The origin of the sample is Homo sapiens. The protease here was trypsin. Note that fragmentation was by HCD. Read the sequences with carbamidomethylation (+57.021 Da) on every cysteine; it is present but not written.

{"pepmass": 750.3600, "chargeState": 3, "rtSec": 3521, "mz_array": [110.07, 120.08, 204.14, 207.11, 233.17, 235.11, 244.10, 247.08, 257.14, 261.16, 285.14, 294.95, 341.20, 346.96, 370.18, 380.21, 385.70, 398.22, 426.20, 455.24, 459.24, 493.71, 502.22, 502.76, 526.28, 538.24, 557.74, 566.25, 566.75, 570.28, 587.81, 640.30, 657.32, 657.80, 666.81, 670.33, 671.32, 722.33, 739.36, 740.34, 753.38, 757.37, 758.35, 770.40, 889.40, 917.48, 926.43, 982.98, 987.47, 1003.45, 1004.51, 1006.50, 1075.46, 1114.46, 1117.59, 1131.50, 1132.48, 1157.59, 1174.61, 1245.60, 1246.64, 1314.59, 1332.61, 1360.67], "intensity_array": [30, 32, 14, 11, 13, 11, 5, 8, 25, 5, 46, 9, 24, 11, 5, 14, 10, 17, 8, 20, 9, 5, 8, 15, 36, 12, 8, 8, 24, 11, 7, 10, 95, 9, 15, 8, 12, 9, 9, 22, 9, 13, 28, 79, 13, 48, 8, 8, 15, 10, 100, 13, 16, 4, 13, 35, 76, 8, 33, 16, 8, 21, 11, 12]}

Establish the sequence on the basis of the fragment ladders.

The 3+ precursor ion, m/z 750.3600, has neutral mass 2248.058 Da.

y series read C-terminus first; origin at water plus a proton (19.018):
y2 204.14: +185.12 = maybe G + K; order not shown
y3 341.20: +137.06 = H
y5 526.28: +185.08 = maybe A + N, or G + Q; order not shown
y6 657.32: +131.04 = M
y7 770.40: +113.08 = L/I
y8 917.48: +147.08 = F
y9 1004.51: +87.03 = S
y10 1117.59: +113.08 = L/I
y11 1174.61: +57.02 = G
y ion 1360.67: +186.06 = maybe W, or A + D, or E + G; order not shown
Delta (MH+ - last y): 888.40 = a gap of unknown composition

Reading from the N-terminal end, the b series starts at a proton (1.007):
b2 285.14: +284.13 = maybe F + H; order not shown
b3 398.22: +113.08 = L/I
b4 455.24: +57.02 = G
b5 570.28: +115.04 = a gap consistent with D
b6 671.32: +101.04 = T
b7 758.35: +87.03 = S
b8 889.40: +131.05 = M
b ion 1075.46: +186.06 = maybe W, or A + D, or E + G; order not shown
b ion 1132.48: +57.02 = G
b ion 1332.61: +200.13 = maybe L/I + S, or T + V; order not shown

These steps get as far as [284.13 Da]LG[115.04 Da]TSM[186.06 Da]GLSFLM[185.08 Da]H[185.12 Da], leaving the gaps open. I and L are not distinguished.

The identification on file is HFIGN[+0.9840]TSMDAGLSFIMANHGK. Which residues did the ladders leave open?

The gap of 284.13 is HF, calculated 284.127.
The gap of 115.04 is N[+0.9840], calculated 115.027.
The gap of 186.06 is DA, calculated 186.064.
The gap of 185.08 is AN, calculated 185.080.
The gap of 185.12 is GK, calculated 185.116.
The whole peptide comes to 2248.041 Da, against 2248.058 measured.

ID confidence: confident
Explained peaks: 110.07 immonium H; 120.08 immonium F; 204.14 y2; 207.11 SF-28 internal; 233.17 FI-28 internal; 235.11 SF internal; 244.10 DAG internal; 247.08 MD internal; 257.14 a2; 261.16 FI internal; 285.14 b2; 341.20 y3; 380.21 b3-18; 385.70 y7^2+; 398.22 b3; 455.24 b4; 459.24 y8^2+; 493.71 b9-18^2+; 502.76 y9^2+; 526.28 y5; 538.24 b10^2+; 557.74 b11-18^2+; 566.75 b11^2+; 570.28 b5; 587.81 y11^2+; 640.30 y6-17; 657.32 y6; 657.80 b13-18^2+; 666.81 b13^2+; 671.32 b6; 740.34 b14^2+; 753.38 y7-17; 758.35 b7; 770.40 y7; 889.40 b8; 917.48 y8; 926.43 y18^2+; 982.98 y19^2+; 987.47 y9-17; 1004.51 y9; 1075.46 b10; 1114.46 b11-18; 1117.59 y10; 1132.48 b11; 1157.59 y11-17; 1174.61 y11; 1314.59 b13-18; 1332.61 b13; 1360.67 y13